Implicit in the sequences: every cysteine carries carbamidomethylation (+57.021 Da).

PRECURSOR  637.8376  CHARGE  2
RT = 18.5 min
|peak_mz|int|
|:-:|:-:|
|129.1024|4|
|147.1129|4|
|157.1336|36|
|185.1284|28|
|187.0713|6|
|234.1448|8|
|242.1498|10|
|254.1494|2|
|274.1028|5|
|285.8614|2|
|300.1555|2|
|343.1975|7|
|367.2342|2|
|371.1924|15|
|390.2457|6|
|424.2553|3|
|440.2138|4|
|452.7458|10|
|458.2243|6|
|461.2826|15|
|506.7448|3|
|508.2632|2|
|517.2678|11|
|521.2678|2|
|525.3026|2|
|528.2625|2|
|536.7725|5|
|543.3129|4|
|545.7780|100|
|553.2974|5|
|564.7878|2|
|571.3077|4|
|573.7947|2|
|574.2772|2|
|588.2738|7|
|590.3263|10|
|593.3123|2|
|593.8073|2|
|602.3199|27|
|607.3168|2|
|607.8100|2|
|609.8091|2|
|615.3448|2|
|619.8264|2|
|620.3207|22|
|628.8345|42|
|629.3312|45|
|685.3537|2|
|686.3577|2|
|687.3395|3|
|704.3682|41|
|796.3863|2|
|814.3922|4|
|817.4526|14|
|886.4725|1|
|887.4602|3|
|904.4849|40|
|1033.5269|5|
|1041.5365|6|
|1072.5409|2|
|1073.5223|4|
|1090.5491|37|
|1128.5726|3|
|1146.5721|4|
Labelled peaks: y(1) +K (147.1129) | y(2) +S (234.1448) | y(3) +R (390.2457) | y(4) +A (461.2826) | y(5) +E (590.3263) | y(6) +N (704.3682) | y(7) +I (817.4526) | y(8) +S (904.4849) | y(8)++ (452.7458) | y(9) +E (1033.5269) | y(9)++ (517.2678) | y(10) +G (1090.5491) | y(10)++ (545.7780) | y(11)++ +L (602.3199) | b(2) +AL (185.1284) | b(3) +G (242.1498) | b(4) +E (371.1924) | b(5) +S (458.2243) | b(6) +I (571.3077) | b(7) +N (685.3537) | b(8) +E (814.3922) | b(10) +AR (1041.5365) | b(10)++ (521.2678) | b(11) +S (1128.5726) | b(11)++ (564.7878) | y(1)-H2O (129.1024) | y(6)-H2O (686.3577) | y(6)-NH3 (687.3395) | y(8)-H2O (886.4725) | y(8)-NH3 (887.4602) | y(9)-H2O++ (508.2632) | y(10)-H2O (1072.5409) | y(10)-NH3 (1073.5223) | y(10)-H2O++ (536.7725) | y(11)-H2O++ (593.3123) | y(11)-NH3++ (593.8073) | b(5)-H2O (440.2138) | b(6)-H2O (553.2974) | b(8)-H2O (796.3863) | a(2) (157.1336) | a(4) (343.1975) | a(6) (543.3129) | prec-H2O++ (628.8345) | prec-NH3++ (629.3312) | int(GE) (187.0713) | int(GES) (274.1028) | int(LGE) (300.1555)
Top candidate: ALGESINEARSK
ID confidence: high
Modifications: none | Formula: C52H91N17O20 | Calculated mass: 1273.6626 Da | Precursor mass error: -1.6 ppm | Matched intensity: 91% | Bond coverage: 11 of 11 | Measured neutral mass: 1273.661 Da

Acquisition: Sample details: run type: standard. Spectra were acquired by HCD fragmentation. Source: synthetic peptides.